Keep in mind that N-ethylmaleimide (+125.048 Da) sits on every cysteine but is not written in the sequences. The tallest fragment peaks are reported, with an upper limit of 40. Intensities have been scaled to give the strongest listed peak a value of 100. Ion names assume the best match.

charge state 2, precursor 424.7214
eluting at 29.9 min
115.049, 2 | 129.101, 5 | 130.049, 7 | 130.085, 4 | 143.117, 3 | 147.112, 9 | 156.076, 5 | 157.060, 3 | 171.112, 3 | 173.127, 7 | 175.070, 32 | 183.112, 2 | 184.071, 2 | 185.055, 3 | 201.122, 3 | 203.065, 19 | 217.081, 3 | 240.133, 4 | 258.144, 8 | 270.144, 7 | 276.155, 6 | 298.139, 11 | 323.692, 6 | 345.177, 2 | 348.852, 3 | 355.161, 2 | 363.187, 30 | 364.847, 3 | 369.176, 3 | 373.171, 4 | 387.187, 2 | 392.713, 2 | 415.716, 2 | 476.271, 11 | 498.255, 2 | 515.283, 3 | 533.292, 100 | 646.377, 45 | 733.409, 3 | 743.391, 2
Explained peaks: 533.292 y5, 646.377 y6, 175.070 a2, 363.187 y3, 203.065 b2, 298.139 b3-18, 476.271 y4, 147.112 y1, 258.144 y2-18, 173.127 internal SL-28, 276.155 y2, 323.692 y6^2, 129.101 y1-18, 373.171 b4, 130.085 y1-17, 185.055 b2-18, 733.409 y7, 143.117 internal LG-28, 515.283 y5-18, 171.112 internal LG, 201.122 internal SL, 217.081 internal SE, 345.177 y3-18, 355.161 b4-18, 387.187 internal GISE, 183.112 internal SL-18, 415.716 parent-18^2
Proposed peptide: DSLGISEK
Confidence in the match: confident, 99%
Modifications: none; Molecular formula: C35H61N9O15; Mass error: -0.5 ppm; Matched intensity: 88%; Cleavages seen: 7 of 7; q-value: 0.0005

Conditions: Species in the dataset: Yarrowia lipolytica and Rhodotorula toruloides. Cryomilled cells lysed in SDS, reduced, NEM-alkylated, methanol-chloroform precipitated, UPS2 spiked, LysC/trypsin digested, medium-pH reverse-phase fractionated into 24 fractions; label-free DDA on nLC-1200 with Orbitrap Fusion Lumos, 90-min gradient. Sample details: strain: IFO0880; material: cells; method: label-free data-dependent acquisition, Orbitrap Fusion Lumos. Digestion protease: trypsin. Frag. method: HCD.